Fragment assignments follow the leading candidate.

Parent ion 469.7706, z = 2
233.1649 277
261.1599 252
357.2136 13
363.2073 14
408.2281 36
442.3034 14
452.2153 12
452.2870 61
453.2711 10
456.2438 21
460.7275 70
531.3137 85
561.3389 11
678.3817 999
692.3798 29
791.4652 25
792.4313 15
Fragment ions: y5 = 531.3137, y6 +F = 678.3817, y7 +L = 791.4652, b2 +FL = 261.1599, b3 +F = 408.2281, b7 = 792.4313, a2 = 233.1649
Proposed sequence: FLFGDIVK
Chance of being right: 50%
Other possibilities: FLFGDLVK (50%)
I/L variants: identical fragment masses.

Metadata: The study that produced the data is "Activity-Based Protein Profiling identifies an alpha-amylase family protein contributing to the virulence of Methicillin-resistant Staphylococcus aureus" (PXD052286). The sample originates from Staphylococcus aureus. Conditions of this sample: strain: USA300 JE2; material: cells; medium: tryptic soy agar with 100 mM MgCl2; time: 24 h growth; extract: streptavidin enrichment of probe-labelled proteins. Proteins were cut into peptides with trypsin. Data were collected with CID fragmentation on LTQ Orbitrap.